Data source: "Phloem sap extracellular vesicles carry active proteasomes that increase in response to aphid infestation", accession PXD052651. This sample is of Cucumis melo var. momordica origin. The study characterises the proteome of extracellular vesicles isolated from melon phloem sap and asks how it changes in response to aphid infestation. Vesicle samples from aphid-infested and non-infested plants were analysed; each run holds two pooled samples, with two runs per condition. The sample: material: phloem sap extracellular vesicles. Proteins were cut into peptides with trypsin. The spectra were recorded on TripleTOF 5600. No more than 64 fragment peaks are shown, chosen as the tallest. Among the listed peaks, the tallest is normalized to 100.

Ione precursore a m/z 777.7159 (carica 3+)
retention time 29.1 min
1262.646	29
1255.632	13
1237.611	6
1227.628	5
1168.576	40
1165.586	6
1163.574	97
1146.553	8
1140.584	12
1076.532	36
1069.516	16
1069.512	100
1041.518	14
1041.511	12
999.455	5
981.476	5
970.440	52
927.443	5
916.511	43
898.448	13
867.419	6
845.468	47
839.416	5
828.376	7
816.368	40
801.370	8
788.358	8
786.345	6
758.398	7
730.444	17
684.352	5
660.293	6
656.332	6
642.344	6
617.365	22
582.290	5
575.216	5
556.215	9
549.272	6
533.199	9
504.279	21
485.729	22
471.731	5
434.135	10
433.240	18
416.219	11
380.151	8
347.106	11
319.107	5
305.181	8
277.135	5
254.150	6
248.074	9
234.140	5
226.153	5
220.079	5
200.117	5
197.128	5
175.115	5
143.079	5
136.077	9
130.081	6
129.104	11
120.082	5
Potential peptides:
1. AAVEREC[+57.0215]PGVVSC[+57.0215]ADILAQASK, probability 0.99
Modifications: carbamidomethylation on C7 and carbamidomethylation on C13
Chemical formula: C96H163N29O34S2
Monoisotopic mass: 2330.1359 Da
Error: -4.3 ppm
Matched intensity: 76%
Bond coverage: 15 of 21
Observed mass: 2330.126 Da
Stretches of unproven order: V3-E6, P8-G9, S21-K22
Identified fragments: y1-H2O (129.104), b2 (143.079), y2 (234.140), int(PGV) (254.150), y3 (305.181), int(SC[+57.0215]A) (319.107), y4-NH3 (416.219), y4 (433.240), int(SC[+57.0215]AD) (434.135), b9^2 (485.729), y5 (504.279), y11^2 (582.290), y6 (617.365), b6 (656.332), y7 (730.444), y15^2 (758.398), b15^2 (801.370), b7 (816.368), y8 (845.468), y9 (916.511), b9 (970.440), a10 (1041.518), b10 (1069.512), y10 (1076.532), a11 (1140.584), y11-NH3 (1146.553), y11 (1163.574), b11 (1168.576), b12-H2O (1237.611), b12 (1255.632), y12 (1262.646)